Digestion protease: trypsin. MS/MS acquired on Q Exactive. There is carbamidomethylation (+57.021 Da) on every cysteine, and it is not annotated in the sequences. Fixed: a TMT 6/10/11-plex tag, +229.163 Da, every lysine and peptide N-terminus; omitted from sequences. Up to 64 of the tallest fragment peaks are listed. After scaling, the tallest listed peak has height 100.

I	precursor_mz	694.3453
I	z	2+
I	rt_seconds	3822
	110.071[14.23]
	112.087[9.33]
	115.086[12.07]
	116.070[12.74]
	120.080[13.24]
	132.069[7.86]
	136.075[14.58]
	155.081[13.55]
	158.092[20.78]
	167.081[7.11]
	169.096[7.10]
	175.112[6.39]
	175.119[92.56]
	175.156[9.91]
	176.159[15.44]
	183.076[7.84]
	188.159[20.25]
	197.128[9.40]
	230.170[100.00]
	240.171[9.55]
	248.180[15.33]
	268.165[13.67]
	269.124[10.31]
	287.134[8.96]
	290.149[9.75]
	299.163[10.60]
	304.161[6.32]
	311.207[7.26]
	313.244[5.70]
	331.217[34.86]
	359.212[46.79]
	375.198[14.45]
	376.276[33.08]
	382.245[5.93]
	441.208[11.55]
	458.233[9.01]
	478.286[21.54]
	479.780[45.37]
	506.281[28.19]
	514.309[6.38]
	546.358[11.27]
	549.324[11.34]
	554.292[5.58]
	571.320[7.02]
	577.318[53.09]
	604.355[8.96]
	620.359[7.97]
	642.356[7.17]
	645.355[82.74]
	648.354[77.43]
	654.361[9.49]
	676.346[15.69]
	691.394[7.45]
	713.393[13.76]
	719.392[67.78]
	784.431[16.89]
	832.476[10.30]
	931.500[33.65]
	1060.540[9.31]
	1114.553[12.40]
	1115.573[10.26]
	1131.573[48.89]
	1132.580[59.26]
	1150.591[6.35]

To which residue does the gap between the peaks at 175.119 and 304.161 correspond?
Peak-to-peak difference 129.042; matches glutamate (E), residue mass 129.043.

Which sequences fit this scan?
EFAAALT[Phospho]AER (0.99)

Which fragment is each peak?
112.087  imm. R-NH3
120.080  imm. F
158.092  y1-NH3
175.119  y1
230.170  tag ion
287.134  y2-NH3
290.149  int(FAA)
304.161  y2
331.217  a1
359.212  b1
375.198  y3
458.233  y4-H3PO4
478.286  a2
506.281  b2
549.324  a3
571.320  y5-H3PO4
577.318  b3
620.359  a4
642.356  y6-H3PO4
645.355  p-H3PO4++
648.354  b4
691.394  a5
713.393  y7-H3PO4
719.392  b5
784.431  y8-H3PO4
832.476  b6
931.500  y9-H3PO4

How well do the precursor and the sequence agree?
Using the theoretical m/z of 694.3446, one obtains an error of +0.9 ppm.